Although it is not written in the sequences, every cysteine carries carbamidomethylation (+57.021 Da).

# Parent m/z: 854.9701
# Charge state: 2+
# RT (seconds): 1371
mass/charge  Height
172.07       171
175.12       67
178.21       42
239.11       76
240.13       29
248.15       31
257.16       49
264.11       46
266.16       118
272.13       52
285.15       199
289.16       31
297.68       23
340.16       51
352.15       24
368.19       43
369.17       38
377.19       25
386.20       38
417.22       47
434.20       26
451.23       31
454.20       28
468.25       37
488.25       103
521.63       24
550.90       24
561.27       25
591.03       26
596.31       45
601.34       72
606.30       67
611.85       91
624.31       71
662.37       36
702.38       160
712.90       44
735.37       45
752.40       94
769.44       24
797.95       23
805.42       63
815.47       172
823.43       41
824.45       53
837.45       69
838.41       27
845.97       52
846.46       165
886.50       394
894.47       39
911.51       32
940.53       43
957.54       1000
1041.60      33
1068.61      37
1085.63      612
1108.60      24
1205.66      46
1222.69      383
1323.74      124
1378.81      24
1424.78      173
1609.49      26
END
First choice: NGITTHKAALTIAQNR
ID confidence: very strong
Modifications: none
Formula: C72H125N25O23
Calculated monoisotopic mass: 1707.9380 Da
Share of listed intensity explained: 88%
From protein: Leucine dehydrogenase (Fjoh_2201, A5FHT8)
Location: 367-382
Organism: Flavobacterium johnsoniae
Ions assigned: 172.07 b2; 175.12 y1; 239.11 internal TH; 257.16 a3; 266.16 internal HK; 272.13 y2-NH3; 285.15 b3; 289.16 y2; 340.16 internal TTH; 368.19 b4-H2O; 369.17 b4-NH3; 386.20 b4; 417.22 y3; 468.25 internal TTHK; 488.25 y4; 596.31 a6; 601.34 y5; 606.30 b6-H2O; 611.85 y11++; 624.31 b6; 662.37 y12++; 702.38 y6; 712.90 y13++; 735.37 b7-NH3; 752.40 b7; 769.44 y14++; 797.95 y15++; 805.42 b8-H2O; 815.47 y7; 823.43 b8; 845.97 parent-H2O++; 846.46 parent-NH3++; 886.50 y8; 894.47 b9; 957.54 y9; 1068.61 y10-NH3; 1085.63 y10; 1108.60 b11; 1205.66 y11-NH3; 1222.69 y11; 1323.74 y12; 1424.78 y13

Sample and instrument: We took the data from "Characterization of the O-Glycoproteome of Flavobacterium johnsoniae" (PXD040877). Source organism: Flavobacterium johnsoniae UW101. Conditions of this sample: strain: UW101; material: soluble fraction; extract: SDS-PAGE gel bands, trypsin digest. The digesting enzyme was trypsin. Acquisition was done on Orbitrap Fusion Lumos.